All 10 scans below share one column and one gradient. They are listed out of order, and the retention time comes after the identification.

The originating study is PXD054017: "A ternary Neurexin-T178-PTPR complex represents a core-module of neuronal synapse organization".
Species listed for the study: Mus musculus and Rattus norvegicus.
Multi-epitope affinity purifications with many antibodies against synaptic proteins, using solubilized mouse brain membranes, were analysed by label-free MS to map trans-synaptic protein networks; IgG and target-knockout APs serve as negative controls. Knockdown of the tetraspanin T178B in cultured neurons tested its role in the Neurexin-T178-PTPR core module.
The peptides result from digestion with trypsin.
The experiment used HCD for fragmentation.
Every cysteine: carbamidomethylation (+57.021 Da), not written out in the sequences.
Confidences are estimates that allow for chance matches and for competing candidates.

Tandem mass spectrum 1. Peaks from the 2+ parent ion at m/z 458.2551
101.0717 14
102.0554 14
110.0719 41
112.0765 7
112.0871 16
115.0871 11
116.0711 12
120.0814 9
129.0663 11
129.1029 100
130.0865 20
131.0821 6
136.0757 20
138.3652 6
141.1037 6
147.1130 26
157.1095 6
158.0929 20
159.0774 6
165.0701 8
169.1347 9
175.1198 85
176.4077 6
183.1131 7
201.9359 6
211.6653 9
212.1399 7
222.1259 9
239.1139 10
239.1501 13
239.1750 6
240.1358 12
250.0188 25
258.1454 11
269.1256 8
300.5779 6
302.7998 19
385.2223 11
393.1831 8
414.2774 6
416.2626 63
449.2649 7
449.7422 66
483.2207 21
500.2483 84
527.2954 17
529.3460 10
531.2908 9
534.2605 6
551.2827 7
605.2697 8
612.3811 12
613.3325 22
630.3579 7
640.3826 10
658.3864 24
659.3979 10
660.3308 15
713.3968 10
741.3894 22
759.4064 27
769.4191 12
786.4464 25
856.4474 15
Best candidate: RVEDLQR
Probability: 0.99
Peak labels: 175.1198: y1; 416.2626: y3; 531.2908: y4; 660.3308: y5; 759.4064: y6; 385.2223: b3; 500.2483: b4; 613.3325: b5; 741.3894: b6; 157.1095: y1-18; 158.0929: y1-17; 239.1501: b2-17; 483.2207: b4-17; 713.3968: a6; 449.7422: precursor-17^2; 101.0717: Imm-Q; 102.0554: Imm-E; 112.0871: Imm-R-17
Eluted at 18.2 min

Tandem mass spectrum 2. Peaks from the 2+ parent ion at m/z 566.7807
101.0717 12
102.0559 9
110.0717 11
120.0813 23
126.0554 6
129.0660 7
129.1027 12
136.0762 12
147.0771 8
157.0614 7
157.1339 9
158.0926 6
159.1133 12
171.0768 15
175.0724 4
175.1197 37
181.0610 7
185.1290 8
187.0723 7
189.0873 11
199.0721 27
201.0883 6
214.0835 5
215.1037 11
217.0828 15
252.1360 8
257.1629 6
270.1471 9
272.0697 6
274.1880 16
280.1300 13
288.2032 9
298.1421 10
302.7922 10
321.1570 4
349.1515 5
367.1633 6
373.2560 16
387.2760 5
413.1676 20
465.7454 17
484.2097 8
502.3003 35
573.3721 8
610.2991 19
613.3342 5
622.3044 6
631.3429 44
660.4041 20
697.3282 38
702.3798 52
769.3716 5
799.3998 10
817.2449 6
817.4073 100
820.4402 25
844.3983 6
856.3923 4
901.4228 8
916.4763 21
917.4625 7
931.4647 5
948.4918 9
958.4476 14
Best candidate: ESVDAEEVVR
Probability: 0.99
Peak labels: 175.1197: y1; 274.1880: y2; 373.2560: y3; 502.3003: y4; 631.3429: y5; 702.3798: y6; 817.4073: y7; 916.4763: y8; 217.0828: b2; 958.4476: b9; 158.0926: y1-17; 257.1629: y2-17; 613.3342: y5-18; 799.3998: y7-18; 199.0721: b2-18; 298.1421: b3-18; 413.1676: b4-18; 484.2097: b5-18; 102.0559: a1; 189.0873: a2; 187.0723: int DA; 201.0883: int AE; 215.1037: int VD
Eluted at 33.1 min

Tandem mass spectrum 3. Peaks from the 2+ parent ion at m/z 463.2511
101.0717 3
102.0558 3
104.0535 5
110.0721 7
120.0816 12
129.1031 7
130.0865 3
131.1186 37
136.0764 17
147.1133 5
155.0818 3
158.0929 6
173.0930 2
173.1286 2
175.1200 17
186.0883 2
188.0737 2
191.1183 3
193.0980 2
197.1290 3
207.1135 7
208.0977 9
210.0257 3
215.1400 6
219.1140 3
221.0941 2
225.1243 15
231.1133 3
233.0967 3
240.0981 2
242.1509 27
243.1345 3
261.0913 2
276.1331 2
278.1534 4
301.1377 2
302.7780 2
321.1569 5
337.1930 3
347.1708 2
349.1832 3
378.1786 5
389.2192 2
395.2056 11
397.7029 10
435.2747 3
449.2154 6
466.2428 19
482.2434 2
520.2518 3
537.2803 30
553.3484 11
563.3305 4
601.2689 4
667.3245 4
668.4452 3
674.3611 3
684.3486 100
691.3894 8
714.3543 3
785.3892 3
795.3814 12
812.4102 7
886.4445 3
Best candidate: LQFAAGYR
Probability: 0.99
Peak labels: 175.1200: y1; 395.2056: y3; 466.2428: y4; 537.2803: y5; 684.3486: y6; 812.4102: y7; 242.1509: b2; 389.2192: b3; 158.0929: y1-17; 321.1569: y2-17; 378.1786: y3-17; 449.2154: y4-17; 520.2518: y5-17; 667.3245: y6-17; 795.3814: y7-17; 225.1243: b2-17; 191.1183: int FA-28; 193.0980: int GY-28; 219.1140: int FA; 221.0941: int GY; 276.1331: int QF; 347.1708: int QFA; 101.0717: Imm-Q; 120.0816: Imm-F; 136.0764: Imm-Y
Another precursor seems to contribute: MELETALHDSSR (3+), giving 261.0913: b2; 349.1832: y3; 601.2689: y5; 714.3543: y6; 785.3892: y7; 886.4445: y8
Eluted at 39.8 min

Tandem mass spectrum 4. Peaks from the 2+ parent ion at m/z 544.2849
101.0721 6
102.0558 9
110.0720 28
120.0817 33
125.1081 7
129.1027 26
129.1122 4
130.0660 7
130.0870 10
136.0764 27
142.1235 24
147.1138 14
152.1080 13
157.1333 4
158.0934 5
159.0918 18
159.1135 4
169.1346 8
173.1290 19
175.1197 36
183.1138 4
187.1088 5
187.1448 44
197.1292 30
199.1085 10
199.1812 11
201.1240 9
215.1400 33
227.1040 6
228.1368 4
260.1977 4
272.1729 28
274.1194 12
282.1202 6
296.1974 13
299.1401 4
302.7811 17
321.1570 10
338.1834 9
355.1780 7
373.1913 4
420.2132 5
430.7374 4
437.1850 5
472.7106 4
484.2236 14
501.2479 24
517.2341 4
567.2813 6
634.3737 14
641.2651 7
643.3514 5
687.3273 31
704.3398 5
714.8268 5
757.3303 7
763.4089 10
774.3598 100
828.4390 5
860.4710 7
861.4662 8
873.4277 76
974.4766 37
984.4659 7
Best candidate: LTVSWYYR
Probability: 0.99
Peak labels: 175.1197: y1; 338.1834: y2; 501.2479: y3; 687.3273: y4; 774.3598: y5; 873.4277: y6; 974.4766: y7; 215.1400: b2; 158.0934: y1-17; 321.1570: y2-17; 484.2236: y3-17; 757.3303: y5-17; 197.1292: b2-18; 296.1974: b3-18; 187.1448: a2; 159.1135: int VS-28; 173.1290: int TV-28; 183.1138: int TV-18; 187.1088: int VS; 201.1240: int TV; 274.1194: int SW; 355.1780: int VSW-18; 373.1913: int VSW; 437.1850: int SWY; 136.0764: Imm-Y; 159.0918: Imm-W
Eluted at 54.3 min

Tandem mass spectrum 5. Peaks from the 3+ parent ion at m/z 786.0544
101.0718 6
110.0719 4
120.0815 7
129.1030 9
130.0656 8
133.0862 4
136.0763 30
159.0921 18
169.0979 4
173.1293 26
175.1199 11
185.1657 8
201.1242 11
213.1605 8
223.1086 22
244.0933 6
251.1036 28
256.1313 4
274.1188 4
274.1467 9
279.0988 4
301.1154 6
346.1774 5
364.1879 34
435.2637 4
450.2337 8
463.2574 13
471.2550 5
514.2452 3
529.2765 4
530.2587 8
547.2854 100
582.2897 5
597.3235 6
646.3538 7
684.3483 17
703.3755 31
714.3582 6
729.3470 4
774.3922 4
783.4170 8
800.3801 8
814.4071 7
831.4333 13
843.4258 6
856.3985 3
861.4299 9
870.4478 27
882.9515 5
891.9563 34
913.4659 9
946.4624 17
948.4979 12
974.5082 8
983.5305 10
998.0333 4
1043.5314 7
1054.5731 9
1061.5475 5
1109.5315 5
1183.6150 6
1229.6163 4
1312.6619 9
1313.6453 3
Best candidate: TVTQFHFLSWYDQGVPSSTR
Probability: 0.99
Peak labels: 175.1199: y1; 450.2337: y4; 547.2854: y5; 274.1467: y5^2; 646.3538: y6; 703.3755: y7; 831.4333: y8; 946.4624: y9; 1109.5315: y10; 201.1242: b2; 714.3582: b6; 861.4299: b7; 974.5082: b8; 1061.5475: b9; 346.1774: y3-17; 529.2765: y5-18; 530.2587: y5-17; 814.4071: y8-17; 843.4258: b7-18; 1043.5314: b9-18; 1229.6163: b10-18; 173.1293: a2; 244.0933: int DQ; 251.1036: int YD-28; 274.1188: int SW; 279.0988: int YD; 301.1154: int DQG; 514.2452: int TQFH; 101.0718: Imm-Q; 110.0719: Imm-H; 120.0815: Imm-F; 136.0763: Imm-Y; 159.0921: Imm-W
Eluted at 66.0 min

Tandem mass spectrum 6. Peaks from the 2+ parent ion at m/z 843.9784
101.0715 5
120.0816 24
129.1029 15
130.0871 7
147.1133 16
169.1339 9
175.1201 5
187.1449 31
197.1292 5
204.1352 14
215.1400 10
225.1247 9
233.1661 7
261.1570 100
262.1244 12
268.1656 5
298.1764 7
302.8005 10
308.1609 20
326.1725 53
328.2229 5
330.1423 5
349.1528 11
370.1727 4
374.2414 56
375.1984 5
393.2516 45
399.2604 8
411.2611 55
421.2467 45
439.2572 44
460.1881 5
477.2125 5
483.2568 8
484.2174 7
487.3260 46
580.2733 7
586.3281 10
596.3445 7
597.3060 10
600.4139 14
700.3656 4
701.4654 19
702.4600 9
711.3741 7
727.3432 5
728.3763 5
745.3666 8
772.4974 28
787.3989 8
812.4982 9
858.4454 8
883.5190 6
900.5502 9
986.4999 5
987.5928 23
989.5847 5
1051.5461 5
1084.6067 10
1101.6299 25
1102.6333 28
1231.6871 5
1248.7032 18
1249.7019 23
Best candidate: (pyro)-QLTIFNSQATIIIGGK
Probability: 0.99
Peak labels: 147.1133: y1; 204.1352: y2; 261.1570: y3; 374.2414: y4; 487.3260: y5; 600.4139: y6; 701.4654: y7; 772.4974: y8; 900.5502: y9; 987.5928: y10; 1101.6299: y11; 1248.7032: y12; 225.1247: b2; 326.1725: b3; 439.2572: b4; 586.3281: b5; 700.3656: b6; 787.3989: b7; 986.4999: b9; 129.1029: y1-18; 130.0871: y1-17; 1084.6067: y11-17; 308.1609: b3-18; 421.2467: b4-18; 197.1292: a2; 298.1764: a3; 411.2611: a4; 187.1449: int LT-28; 215.1400: int LT; 328.2229: int LTI; 330.1423: int NSQ; 349.1528: int FNS; 399.2604: int ATII; 477.2125: int FNSQ; 101.0715: Imm-Q; 120.0816: Imm-F; 1102.6333: y11+i; 1249.7019: y12+i
Eluted at 73.1 min

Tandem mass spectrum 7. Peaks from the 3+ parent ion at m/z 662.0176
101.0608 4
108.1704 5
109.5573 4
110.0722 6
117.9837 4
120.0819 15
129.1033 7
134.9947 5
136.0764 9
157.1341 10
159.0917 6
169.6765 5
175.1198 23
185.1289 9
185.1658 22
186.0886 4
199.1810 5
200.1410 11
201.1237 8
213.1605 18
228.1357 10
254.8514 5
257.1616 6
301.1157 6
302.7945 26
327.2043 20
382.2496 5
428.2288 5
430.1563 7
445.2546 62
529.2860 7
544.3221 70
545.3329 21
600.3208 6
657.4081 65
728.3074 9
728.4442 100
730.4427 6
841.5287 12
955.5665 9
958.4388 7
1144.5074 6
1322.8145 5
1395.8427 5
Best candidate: VLNMAAENDANIAIVGNVR
Probability: 0.99
Peak labels: 175.1198: y1; 445.2546: y4; 544.3221: y5; 657.4081: y6; 728.4442: y7; 841.5287: y8; 955.5665: y9; 213.1605: b2; 327.2043: b3; 529.2860: b5; 600.3208: b6; 958.4388: b9; 257.1616: y2-17; 428.2288: y4-17; 185.1658: a2; 157.1341: int IA-28; 185.1289: int IA; 186.0886: int AN; 200.1410: int LN-28; 228.1357: int LN; 301.1157: int NDA; 430.1563: int AEND
Eluted at 79.1 min

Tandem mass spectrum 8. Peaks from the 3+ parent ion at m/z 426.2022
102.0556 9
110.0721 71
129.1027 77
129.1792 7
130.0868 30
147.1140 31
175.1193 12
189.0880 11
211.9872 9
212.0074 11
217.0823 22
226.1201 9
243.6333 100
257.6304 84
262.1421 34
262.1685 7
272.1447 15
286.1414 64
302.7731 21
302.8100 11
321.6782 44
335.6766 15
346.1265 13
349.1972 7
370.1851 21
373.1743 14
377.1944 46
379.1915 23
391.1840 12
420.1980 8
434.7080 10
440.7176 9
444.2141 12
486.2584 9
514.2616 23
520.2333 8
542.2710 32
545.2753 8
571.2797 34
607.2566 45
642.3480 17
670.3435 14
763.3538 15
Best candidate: RYGHGVSEEDK
Probability: 0.99
Peak labels: 147.1140: y1; 262.1421: y2; 391.1840: y3; 520.2333: y4; 607.2566: y5; 763.3538: y7; 377.1944: b3; 514.2616: b4; 257.6304: b4^2; 571.2797: b5; 286.1414: b5^2; 670.3435: b6; 335.6766: b6^2; 379.1915: b7^2; 129.1027: y1-18; 130.0868: y1-17; 373.1743: y3-18; 370.1851: b7-18^2; 434.7080: b8-18^2; 349.1972: a3; 486.2584: a4; 642.3480: a6; 420.1980: precursor-18^3; 189.0880: int SE-28; 217.0823: int SE; 346.1265: int SEE; 102.0556: Imm-E; 110.0721: Imm-H
Eluted at 13.4 min

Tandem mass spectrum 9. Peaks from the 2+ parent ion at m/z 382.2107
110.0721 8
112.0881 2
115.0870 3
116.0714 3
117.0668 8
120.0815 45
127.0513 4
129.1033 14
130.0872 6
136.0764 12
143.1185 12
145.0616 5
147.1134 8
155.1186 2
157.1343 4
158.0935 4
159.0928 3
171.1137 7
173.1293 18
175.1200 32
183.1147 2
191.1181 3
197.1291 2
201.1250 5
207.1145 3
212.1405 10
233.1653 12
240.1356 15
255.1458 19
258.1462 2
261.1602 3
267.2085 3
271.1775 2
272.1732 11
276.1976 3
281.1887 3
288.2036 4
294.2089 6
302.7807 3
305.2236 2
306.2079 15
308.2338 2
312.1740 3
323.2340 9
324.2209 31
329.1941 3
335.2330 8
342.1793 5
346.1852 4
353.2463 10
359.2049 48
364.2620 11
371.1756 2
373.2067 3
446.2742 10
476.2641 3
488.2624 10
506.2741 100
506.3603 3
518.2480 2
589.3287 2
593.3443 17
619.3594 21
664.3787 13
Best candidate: GSLFSPR
Probability: 0.95
Peak labels: 175.1200: y1; 272.1732: y2; 359.2049: y3; 506.2741: y4; 619.3594: y5; 145.0616: b2; 258.1462: b3; 158.0935: y1-17; 255.1458: y2-17; 342.1793: y3-17; 488.2624: y4-18; 127.0513: b2-18; 240.1356: b3-18; 117.0668: a2; 373.2067: precursor-18^2; 173.1293: int SL-28; 183.1147: int SL-18; 201.1250: int SL; 233.1653: int LF-28; 261.1602: int LF; 112.0881: Imm-R-17; 120.0815: Imm-F
Eluted at 37.5 min

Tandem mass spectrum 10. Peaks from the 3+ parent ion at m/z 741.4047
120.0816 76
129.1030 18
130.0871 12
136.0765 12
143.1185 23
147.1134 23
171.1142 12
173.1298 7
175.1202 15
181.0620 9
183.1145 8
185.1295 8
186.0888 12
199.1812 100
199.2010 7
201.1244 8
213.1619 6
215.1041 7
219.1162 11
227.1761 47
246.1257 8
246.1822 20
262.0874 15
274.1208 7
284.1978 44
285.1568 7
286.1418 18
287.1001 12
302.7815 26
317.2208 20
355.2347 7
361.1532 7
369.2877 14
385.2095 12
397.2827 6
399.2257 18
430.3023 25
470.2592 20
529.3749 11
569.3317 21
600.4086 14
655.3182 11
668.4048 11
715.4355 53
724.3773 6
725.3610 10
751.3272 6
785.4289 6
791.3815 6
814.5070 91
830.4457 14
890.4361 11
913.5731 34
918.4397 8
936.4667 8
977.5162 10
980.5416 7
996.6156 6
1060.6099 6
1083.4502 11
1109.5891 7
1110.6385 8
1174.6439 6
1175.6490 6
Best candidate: IIGINGDFFANM(ox)VVDAVLAVK
Probability: 0.99
Peak labels: 147.1134: y1; 246.1822: y2; 317.2208: y3; 430.3023: y4; 529.3749: y5; 600.4086: y6; 715.4355: y7; 814.5070: y8; 913.5731: y9; 1060.6099: y10; 1174.6439: y11; 227.1761: b2; 284.1978: b3; 397.2827: b4; 830.4457: b8; 977.5162: b9; 129.1030: y1-18; 130.0871: y1-17; 996.6156: y10-64; 199.1812: a2; 369.2877: a4; 143.1185: int IG-28; 171.1142: int IG; 185.1295: int LA; 186.0888: int AN; 213.1619: int VL; 215.1041: int VD; 262.0874: int NM(ox); 285.1568: int GIN; 286.1418: int VDA; 287.1001: int NGD; 355.2347: int AVLA; 361.1532: int NM(ox)V; 385.2095: int VVDA; 399.2257: int DAVL; 120.0816: Imm-F; 1175.6490: y11+i
Eluted at 78.5 min